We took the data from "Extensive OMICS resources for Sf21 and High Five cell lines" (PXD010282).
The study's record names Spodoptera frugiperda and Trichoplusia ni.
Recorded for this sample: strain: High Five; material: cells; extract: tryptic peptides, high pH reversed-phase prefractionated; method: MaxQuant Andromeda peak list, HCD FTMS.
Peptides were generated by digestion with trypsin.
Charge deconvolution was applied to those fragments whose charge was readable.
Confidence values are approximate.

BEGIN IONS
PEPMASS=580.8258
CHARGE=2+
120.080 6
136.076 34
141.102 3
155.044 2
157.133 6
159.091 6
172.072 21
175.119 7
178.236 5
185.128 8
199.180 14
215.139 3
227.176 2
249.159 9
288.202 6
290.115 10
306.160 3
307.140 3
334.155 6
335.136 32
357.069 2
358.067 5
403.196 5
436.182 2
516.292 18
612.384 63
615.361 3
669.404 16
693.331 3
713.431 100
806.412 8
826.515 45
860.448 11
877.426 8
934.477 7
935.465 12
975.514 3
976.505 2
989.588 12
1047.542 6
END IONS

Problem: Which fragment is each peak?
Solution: 175.119 y1 +R | 288.202 y2 +I | 612.384 y5 +PLN | 713.431 y6 +T | 826.515 y7 +I | 989.588 y8 +Y | 172.072 b2 +GN | 335.136 b3 +Y | 155.044 b2-NH3 | 307.140 a3 | 215.139 int IT | 136.076 immonium Y

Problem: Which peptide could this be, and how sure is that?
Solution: GNYITPLNIR
Confidence: 99%

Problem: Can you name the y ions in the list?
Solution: y1, y2, y5, y6, y7 and y8.

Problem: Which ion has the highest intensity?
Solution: m/z 713.431: y6, the last 6 residues (TPLNIR), charge 1+.

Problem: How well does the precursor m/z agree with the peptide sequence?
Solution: Theoretical m/z 580.8248; mass error +1.8 ppm.

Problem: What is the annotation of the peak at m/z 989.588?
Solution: That peak, m/z 989.588, is y8: the last 8 residues (YITPLNIR), charge 1+.